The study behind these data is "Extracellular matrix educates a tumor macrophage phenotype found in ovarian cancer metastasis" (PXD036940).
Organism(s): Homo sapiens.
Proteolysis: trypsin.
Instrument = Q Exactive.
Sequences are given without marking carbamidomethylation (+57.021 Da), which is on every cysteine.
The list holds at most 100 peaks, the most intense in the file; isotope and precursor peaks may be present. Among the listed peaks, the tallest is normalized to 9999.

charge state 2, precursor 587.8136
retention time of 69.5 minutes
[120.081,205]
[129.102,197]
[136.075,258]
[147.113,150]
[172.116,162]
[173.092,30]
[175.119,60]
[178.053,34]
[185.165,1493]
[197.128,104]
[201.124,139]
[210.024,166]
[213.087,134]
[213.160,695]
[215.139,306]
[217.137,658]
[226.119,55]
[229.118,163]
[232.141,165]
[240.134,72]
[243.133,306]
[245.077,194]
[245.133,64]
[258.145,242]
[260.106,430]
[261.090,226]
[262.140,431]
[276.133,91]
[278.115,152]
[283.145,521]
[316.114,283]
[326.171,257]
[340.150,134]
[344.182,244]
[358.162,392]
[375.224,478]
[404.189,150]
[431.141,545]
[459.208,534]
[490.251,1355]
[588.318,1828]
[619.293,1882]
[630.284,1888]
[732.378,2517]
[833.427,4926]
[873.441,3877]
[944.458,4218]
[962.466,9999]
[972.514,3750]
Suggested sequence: VLETLEDIDK
Match probability: 99%
Could also be: none
Modified residues: none
Explained intensity: 66%
Bond coverage: 8 of 9
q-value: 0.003
Neutral mass: 1173.613 Da
Order taken from the database: V1-L2
Peak identities: 147.113 [y1] | 262.140 [y2] | 375.224 [y3] | 490.251 [y4] | 619.293 [y5] | 732.378 [y6] | 833.427 [y7] | 962.466 [y8] | 213.160 [b2] | 129.102 [y1-H2O] | 944.458 [y8-H2O] | 185.165 [a2] | 197.128 [int(TL-H2O)] | 201.124 [int(DI-CO)] | 215.139 [int(TL)] | 229.118 [int(DI)] | 243.133 [int(LE)] | 245.077 [int(ED)] | 326.171 [int(LET-H2O)] | 340.150 [int(LED-H2O)] | 344.182 [int(LET)] | 358.162 [int(LED)] | 459.208 [int(TLED)]